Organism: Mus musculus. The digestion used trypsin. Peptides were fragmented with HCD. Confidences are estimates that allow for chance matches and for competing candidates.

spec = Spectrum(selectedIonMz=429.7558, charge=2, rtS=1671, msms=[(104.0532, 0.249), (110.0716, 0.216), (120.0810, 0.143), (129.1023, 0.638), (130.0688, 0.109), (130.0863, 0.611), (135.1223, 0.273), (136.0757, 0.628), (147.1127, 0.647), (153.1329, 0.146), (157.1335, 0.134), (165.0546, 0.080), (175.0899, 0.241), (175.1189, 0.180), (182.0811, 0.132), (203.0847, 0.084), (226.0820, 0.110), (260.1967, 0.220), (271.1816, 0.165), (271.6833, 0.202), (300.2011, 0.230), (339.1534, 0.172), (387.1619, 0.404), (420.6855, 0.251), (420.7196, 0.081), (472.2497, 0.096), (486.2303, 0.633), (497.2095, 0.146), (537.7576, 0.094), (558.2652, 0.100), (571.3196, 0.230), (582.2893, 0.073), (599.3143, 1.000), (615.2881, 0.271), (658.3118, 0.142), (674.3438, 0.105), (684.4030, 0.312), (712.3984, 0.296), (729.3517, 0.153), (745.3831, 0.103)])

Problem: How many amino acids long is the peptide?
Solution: 7 amino acid residues.

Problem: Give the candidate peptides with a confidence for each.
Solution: RDDVLLK [95%]

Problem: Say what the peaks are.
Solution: 147.1127 y1, 260.1967 y2, 387.1619 b3, 486.2303 b4, 599.3143 b5, 712.3984 b6, 129.1023 y1-H2O, 130.0863 y1-NH3, 582.2893 b5-NH3, 571.3196 a5, 684.4030 a6

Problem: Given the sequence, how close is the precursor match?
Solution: Calculation gives m/z 429.7558, hence an error of 0.0 ppm.